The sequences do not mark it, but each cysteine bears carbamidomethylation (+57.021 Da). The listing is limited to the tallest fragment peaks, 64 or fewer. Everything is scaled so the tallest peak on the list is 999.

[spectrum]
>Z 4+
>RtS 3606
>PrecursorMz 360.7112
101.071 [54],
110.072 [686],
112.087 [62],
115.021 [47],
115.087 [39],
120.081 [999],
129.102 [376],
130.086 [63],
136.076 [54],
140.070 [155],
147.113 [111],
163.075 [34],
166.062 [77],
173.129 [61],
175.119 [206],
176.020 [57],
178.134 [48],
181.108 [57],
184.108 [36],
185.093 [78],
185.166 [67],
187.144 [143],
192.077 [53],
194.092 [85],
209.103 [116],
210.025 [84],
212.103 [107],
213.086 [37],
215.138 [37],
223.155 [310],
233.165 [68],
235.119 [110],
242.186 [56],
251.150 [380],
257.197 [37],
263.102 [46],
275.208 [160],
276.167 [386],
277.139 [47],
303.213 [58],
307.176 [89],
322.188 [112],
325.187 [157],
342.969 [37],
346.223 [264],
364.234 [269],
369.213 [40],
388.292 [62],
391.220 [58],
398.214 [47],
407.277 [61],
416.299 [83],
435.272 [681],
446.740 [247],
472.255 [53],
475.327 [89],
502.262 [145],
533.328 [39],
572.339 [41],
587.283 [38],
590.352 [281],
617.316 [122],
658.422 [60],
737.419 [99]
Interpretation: HLLAIPHRPETR (99%)
PTMs: none | Elemental formula: C64H106N22O16 | Precursor error: -0.0 ppm | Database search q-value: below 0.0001 | Precursor neutral mass: 1438.816 Da
Peak identities: immonium H = 110.072 | immonium R-17 = 112.087 | y1 = 175.119 | a2 = 223.155 | internal-PH = 235.119 | b2 = 251.150 | y2 = 276.167 | b3-18 = 346.223 | b3 = 364.234 | internal-PHR = 391.220 | y6(2+) = 398.214 | a4 = 407.277 | b4 = 435.272 | y7(2+) = 446.740 | y4 = 502.262 | internal-PHRPE = 617.316

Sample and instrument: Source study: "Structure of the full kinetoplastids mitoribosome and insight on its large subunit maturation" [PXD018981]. Species listed for the study: Leishmania tarentolae and Trypanosoma cruzi cruzi. The proteins were cleaved with trypsin. Fragmentation was carried out by HCD, with Q Exactive as the instrument.